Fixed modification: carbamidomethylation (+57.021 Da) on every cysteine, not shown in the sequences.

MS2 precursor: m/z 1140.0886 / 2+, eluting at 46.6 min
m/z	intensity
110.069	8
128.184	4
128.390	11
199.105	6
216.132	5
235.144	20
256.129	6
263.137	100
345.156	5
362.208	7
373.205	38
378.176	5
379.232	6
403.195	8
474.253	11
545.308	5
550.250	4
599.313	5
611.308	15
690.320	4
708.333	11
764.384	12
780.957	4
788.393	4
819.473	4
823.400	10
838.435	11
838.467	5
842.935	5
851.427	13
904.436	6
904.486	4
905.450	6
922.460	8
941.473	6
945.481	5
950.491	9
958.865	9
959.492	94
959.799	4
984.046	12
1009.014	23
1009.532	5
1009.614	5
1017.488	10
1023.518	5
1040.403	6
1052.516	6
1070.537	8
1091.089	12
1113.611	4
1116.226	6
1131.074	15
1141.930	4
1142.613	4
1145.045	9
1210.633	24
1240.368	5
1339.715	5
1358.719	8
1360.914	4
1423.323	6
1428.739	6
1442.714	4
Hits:
1. VYVPTGFSAFPFELLHTPEK: confident
Modifications: none | Share of listed intensity explained: 66% | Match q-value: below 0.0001 | From protein: Epoxide hydrolase 1 (EPHX1, P07099) | Organism: Homo sapiens | Neutral mass: 2278.163 Da | Residues the ladder does not order: V1-Y2, P4-F7, P11-E13, P18-K20
Assigned peaks: 110.069 (Imm-H), 199.105 (PT internal), 235.144 (a2), 256.129 (PTG internal), 263.137 (b2), 362.208 (b3), 373.205 (y3), 403.195 (PTGF internal), 474.253 (y4), 599.313 (b6-H2O), 611.308 (y5), 764.384 (b7), 819.473 (y7-H2O), 823.400 (y14-NH3++), 851.427 (b8), 904.436 (b9-H2O), 922.460 (b9), 950.491 (y17-H2O++), 959.492 (y17++), 1009.014 (y18++), 1131.074 (parent-H2O++), 1210.633 (y10), 1339.715 (y11-H2O), 1428.739 (y12), 1442.714 (b13)

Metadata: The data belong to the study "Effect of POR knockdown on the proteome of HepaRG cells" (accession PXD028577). Taxon: Homo sapiens. Conditions of this sample: strain: HepaRG; material: differentiated HepaRG cells; genotype: vector control. Proteins were subjected to digestion with trypsin. Acquisition was done on 6550 iFunnel Q-TOF LC/MS.